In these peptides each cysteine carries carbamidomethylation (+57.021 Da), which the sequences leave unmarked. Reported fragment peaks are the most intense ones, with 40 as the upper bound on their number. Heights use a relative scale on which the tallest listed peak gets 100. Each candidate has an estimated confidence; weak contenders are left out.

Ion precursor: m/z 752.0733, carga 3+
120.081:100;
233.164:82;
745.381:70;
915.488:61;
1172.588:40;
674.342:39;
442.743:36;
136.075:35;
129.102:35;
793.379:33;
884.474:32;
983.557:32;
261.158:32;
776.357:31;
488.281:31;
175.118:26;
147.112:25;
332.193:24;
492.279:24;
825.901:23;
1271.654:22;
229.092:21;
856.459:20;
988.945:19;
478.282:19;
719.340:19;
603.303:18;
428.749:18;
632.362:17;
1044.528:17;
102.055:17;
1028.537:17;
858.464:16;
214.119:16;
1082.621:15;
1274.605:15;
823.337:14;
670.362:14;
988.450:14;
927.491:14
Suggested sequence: KKDEVANVVVGAEGIAADGVGQK - 99%
Elemental formula: C96H164N28O34 | Monoisotopic mass: 2253.1965 Da | Precursor mass error: +0.7 ppm | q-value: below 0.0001 | Source protein: SWI/SNF complex subunit SWI3D (AXG93_3986s1110, A0A176VTG7) | Stretches of unproven order: D3-V8, G11-A12, G19-V20, G21-Q22
Fragment matches: E immonium at 102.06 | b2^2 at 129.10 | y1 at 147.11 | int(NV) at 214.12 | y3 at 332.19 | b8^2 at 442.74 | y5 at 488.28 | b9^2 at 492.28 | y6 at 603.30 | b13^2 at 670.36 | y7 at 674.34 | y8 at 745.38 | y9 at 858.46 | b8 at 884.47 | y10 at 915.49 | b9 at 983.56 | y11 at 1044.53 | b10 at 1082.62 | y13 at 1172.59 | y14 at 1271.65
Likely also present: FLNNNVNYDMTASHGVESLK, 3+, precursor 751.69. Ions: b2 at 261.16 | y6 at 632.36 | y9 at 927.49 | y10 at 1028.54 | y12 at 1274.61

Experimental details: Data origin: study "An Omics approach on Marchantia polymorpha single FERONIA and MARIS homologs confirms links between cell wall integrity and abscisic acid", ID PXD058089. The biological source of the sample is Marchantia polymorpha. Recorded for this sample: run type: fraction series; material: thallus with rhizoids; pooled conditions: Tak-1, Tak-2, Mpfer-1, Mpmri-1; extract: strong cation exchange fractionation; fraction: SCX fraction 8. Enzymatic digestion was performed using trypsin. Fragmentation by HCD; spectra measured on Q Exactive Plus.